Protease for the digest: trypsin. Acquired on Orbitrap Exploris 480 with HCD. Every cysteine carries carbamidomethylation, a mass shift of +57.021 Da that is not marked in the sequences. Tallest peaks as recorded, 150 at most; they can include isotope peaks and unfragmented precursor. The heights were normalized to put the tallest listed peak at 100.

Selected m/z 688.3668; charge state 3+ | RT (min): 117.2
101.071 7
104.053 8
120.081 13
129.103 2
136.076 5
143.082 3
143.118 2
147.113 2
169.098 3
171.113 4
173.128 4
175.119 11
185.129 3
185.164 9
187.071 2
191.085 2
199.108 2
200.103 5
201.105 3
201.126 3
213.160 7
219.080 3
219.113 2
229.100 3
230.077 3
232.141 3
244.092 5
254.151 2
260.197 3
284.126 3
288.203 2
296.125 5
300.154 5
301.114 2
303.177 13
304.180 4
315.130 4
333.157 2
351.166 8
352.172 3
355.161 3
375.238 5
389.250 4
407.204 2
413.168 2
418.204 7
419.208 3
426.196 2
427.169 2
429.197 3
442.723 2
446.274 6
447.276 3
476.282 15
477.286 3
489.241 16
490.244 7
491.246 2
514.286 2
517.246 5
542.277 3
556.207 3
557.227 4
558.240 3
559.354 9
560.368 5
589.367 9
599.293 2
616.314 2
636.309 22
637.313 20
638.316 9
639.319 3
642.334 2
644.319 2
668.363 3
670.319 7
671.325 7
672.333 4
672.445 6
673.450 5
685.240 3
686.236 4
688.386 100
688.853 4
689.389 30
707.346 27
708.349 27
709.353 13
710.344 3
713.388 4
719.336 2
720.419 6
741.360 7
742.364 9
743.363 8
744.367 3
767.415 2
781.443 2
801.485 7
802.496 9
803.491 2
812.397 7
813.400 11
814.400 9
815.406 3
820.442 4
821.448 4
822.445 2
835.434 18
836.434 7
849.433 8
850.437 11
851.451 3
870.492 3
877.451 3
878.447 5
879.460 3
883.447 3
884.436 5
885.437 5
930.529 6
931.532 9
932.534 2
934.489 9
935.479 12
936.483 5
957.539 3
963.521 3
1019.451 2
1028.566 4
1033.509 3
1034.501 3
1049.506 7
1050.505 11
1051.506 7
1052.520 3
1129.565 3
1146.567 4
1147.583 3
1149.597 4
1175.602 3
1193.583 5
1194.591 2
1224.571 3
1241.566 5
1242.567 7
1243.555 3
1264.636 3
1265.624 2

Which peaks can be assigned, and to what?
175.119 = y1 +R | 288.203 = y2 +I | 389.250 = y3 +T | 476.282 = y4 +S | 589.367 = y5 +I | 835.434 = y7 +DM | 1193.583 = y11 | 213.160 = b2 +LV | 870.492 = b9 | 1129.565 = b12 +GSD | 668.363 = b7-H2O | 781.443 = b8-H2O | 185.164 = a2 | 104.053 = imm. M | 477.286 = y4 iso1 | 836.434 = y7 iso1 | 1194.591 = y11 iso1

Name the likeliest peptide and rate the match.
1) LVLSDGTLAGSDVDMISTIR, 0.90
Further peaks fit a co-eluting peptide: APADAMLAAAQDGGLAFADAGR, 3+, precursor 687.33. Ions: 169.098 = b2 | 232.141 = y2 | 303.177 = y3 | 355.161 = b4 | 418.204 = y4 | 426.196 = b5 | 489.241 = y5 | 636.309 = y6 | 670.319 = b7 | 707.346 = y7 | 741.360 = b8 | 812.397 = b9 | 877.451 = y9 | 1049.506 = y11